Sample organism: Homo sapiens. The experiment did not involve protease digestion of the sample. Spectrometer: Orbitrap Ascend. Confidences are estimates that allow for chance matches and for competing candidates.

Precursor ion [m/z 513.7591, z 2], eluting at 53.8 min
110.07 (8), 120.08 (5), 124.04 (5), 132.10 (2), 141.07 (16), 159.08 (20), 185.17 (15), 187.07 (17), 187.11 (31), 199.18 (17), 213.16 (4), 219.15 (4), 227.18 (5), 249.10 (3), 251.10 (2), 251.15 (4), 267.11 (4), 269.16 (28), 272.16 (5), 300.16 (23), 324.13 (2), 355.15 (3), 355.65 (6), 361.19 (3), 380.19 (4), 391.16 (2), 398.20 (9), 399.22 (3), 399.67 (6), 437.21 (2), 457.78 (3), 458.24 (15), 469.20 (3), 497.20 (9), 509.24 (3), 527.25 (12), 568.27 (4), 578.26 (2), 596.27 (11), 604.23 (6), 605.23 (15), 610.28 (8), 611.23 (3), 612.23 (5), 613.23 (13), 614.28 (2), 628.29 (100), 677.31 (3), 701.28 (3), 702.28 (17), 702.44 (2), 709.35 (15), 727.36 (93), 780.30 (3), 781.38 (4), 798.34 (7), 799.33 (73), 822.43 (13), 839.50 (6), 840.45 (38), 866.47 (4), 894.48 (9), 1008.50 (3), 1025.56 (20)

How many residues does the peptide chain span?
Number of residues: 9.

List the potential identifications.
{"GEIVTEEHL": "99%"}

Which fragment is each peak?
imm(H) (110.07); y(1) (132.10); a(2) (159.08); IV-CO internal (185.17); b(2) (187.07); IV internal (213.16); EH-H2O internal (249.10); y(2)-H2O (251.15); EH internal (267.11); y(2) (269.16); a(3) (272.16); b(3) (300.16); y(3)-H2O (380.19); y(3) (398.20); b(4) (399.22); TEEH internal (497.20); y(4)-H2O (509.24); y(4) (527.25); y(5)-H2O (610.28); y(5) (628.29); y(6)-H2O (709.35); y(6) (727.36); y(7)-H2O (822.43); y(7) (840.45)
Likely also present: GEHLKTDLL, 2+, precursor 513.29. Ions: b(3) (324.13); b(4) (437.21); y(6) (702.44); b(7) (781.38); y(7) (839.50)